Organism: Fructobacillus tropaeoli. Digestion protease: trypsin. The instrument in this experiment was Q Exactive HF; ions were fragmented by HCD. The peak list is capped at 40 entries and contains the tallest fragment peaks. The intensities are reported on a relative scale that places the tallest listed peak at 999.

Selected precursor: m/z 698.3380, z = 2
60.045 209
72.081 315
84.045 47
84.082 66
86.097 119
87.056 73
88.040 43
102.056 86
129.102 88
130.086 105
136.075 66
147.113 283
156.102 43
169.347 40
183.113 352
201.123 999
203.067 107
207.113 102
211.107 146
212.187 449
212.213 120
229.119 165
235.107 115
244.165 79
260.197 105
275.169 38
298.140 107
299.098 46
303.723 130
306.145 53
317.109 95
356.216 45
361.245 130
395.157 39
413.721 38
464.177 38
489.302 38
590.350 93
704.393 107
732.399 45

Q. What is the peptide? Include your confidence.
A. EVSDNFNTQTIK 0.99

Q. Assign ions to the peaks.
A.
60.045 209 S immonium
72.081 315 V immonium
84.045 47 E-H2O immonium
84.082 66 K-NH3 immonium
86.097 119 L/I immonium
87.056 73 N immonium
88.040 43 D immonium
102.056 86 a1
129.102 88 y1-H2O
130.086 105 y1-NH3
136.075 66 none
147.113 283 y1
156.102 43 none
169.347 40 none
183.113 352 none
201.123 999 a2
203.067 107 internal SD
207.113 102 none
211.107 146 b2-H2O
212.187 449 none
212.213 120 none
229.119 165 b2
235.107 115 none
244.165 79 none
260.197 105 y2
275.169 38 none
298.140 107 b3-H2O
299.098 46 internal SDN-H2O
303.723 130 none
306.145 53 none
317.109 95 internal SDN
356.216 45 none
361.245 130 y3
395.157 39 none
413.721 38 none
464.177 38 internal SDNF
489.302 38 y4
590.350 93 y5
704.393 107 y6
732.399 45 none

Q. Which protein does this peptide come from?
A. Glucose-6-phosphate 1-dehydrogenase (zwf, A0ABN9YYD4), residues 387 to 398.

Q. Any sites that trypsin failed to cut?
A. No.

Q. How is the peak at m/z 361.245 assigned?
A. At m/z 361.245 the ion is y3, which denotes the last 3 residues (TIK), charge 1+.

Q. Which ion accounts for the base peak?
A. That's a2 at m/z 201.123, in other words the first 2 residues (EV), charge 1+, minus CO.